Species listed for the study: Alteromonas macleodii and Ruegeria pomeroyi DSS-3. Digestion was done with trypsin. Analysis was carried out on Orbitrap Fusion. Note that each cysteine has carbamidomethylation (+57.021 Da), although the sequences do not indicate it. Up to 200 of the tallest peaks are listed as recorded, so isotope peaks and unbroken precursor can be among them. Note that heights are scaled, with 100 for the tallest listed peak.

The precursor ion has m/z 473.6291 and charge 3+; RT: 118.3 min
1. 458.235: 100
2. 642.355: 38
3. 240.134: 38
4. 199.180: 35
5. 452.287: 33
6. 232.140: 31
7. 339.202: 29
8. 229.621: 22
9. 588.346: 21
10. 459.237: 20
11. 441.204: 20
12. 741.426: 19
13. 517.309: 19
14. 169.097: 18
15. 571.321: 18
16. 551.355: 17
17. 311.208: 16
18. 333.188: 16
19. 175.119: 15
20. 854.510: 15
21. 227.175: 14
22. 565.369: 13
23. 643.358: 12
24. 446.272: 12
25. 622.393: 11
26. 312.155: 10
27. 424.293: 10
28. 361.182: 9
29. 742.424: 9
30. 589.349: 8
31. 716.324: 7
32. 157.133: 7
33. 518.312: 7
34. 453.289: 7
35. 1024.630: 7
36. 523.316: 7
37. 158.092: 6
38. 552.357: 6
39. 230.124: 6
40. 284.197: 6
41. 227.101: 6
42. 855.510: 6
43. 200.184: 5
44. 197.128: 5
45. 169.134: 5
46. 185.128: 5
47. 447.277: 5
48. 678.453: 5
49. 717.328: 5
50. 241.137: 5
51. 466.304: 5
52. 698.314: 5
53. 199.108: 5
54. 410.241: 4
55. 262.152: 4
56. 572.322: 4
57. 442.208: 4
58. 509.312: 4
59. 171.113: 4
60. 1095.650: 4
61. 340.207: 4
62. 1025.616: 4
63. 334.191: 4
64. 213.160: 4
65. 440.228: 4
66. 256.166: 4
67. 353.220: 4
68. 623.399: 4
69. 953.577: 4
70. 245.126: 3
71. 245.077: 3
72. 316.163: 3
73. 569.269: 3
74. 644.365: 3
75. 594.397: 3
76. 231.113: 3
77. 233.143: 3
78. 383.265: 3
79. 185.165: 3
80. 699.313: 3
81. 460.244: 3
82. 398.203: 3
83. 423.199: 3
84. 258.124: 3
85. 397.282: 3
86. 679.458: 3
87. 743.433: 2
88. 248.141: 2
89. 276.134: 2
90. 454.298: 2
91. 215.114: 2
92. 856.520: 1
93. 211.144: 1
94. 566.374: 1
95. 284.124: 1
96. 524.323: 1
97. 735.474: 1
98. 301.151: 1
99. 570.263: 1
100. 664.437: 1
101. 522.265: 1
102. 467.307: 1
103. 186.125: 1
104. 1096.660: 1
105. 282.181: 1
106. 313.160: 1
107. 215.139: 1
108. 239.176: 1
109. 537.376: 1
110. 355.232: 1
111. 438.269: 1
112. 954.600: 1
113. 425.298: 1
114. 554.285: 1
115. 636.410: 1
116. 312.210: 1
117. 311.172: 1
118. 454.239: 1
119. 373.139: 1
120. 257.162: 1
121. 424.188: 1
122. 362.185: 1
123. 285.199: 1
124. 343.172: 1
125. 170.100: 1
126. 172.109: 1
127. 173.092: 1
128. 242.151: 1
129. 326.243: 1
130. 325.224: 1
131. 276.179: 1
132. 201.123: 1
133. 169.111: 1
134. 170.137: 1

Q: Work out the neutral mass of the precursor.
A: 1417.865 Da. Working: subtract the proton mass 1.00728 from the m/z, then multiply by 3.

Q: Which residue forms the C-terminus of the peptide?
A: The residue is arginine (R).

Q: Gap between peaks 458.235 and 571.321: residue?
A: It works out to 113.086, which fits leucine or isoleucine (L/I) (residue mass 113.084).

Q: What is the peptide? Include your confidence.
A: {"LLPAAVLVALPEGR": "very strong, 99%"}

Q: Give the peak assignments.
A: 175.119 = y1, 232.140 = y2, 361.182 = y3, 458.235 = y4, 229.621 = y4(2+), 571.321 = y5, 642.355 = y6, 741.426 = y7, 854.510 = y8, 953.577 = y9, 1095.650 = y11, 227.175 = b2, 466.304 = b5, 565.369 = b6, 678.453 = b7, 158.092 = y1-NH3, 215.114 = y2-NH3, 343.172 = y3-H2O, 440.228 = y4-H2O, 441.204 = y4-NH3, 588.346 = y12-NH3(2+), 199.180 = a2, 537.376 = a6, 157.133 = internal AL-CO, 169.097 = internal PA, 171.113 = internal AV, 185.128 = internal AL, 185.165 = internal VL-CO, 199.108 = internal PE-CO, 211.144 = internal LP, 213.160 = internal VL, 227.101 = internal PE, 240.134 = internal PAA, 242.151 = internal AAV, 282.181 = internal LPA, 284.124 = internal PEG, 284.197 = internal AVL, 339.202 = internal PAAV, 353.220 = internal LPAA, 355.232 = internal AAVL, 383.265 = internal AVLV, 397.282 = internal LVAL, 452.287 = internal PAAVL, 551.355 = internal PAAVLV, 170.100 = internal PA isotope, 200.184 = a2 isotope, 230.124 = y4(2+) isotope, 233.143 = y2 isotope, 241.137 = internal PAA isotope, 285.199 = internal AVL isotope, 340.207 = internal PAAV isotope, 362.185 = y3 isotope, 442.208 = y4-NH3 isotope, 453.289 = internal PAAVL isotope, 459.237 = y4 isotope, 460.244 = y4 2nd isotope, 467.307 = b5 isotope, 552.357 = internal PAAVLV isotope, 566.374 = b6 isotope, 572.322 = y5 isotope, 643.358 = y6 isotope, 644.365 = y6 2nd isotope, 679.458 = b7 isotope, 742.424 = y7 isotope, 743.433 = y7 2nd isotope, 855.510 = y8 isotope, 856.520 = y8 2nd isotope, 1096.660 = y11 isotope
Likely co-fragmented peptide: QFPVDEIAALASR (3+), giving 262.152 = y2, 276.134 = b2, 333.188 = y3, 446.272 = y4, 517.309 = y5, 716.324 = b6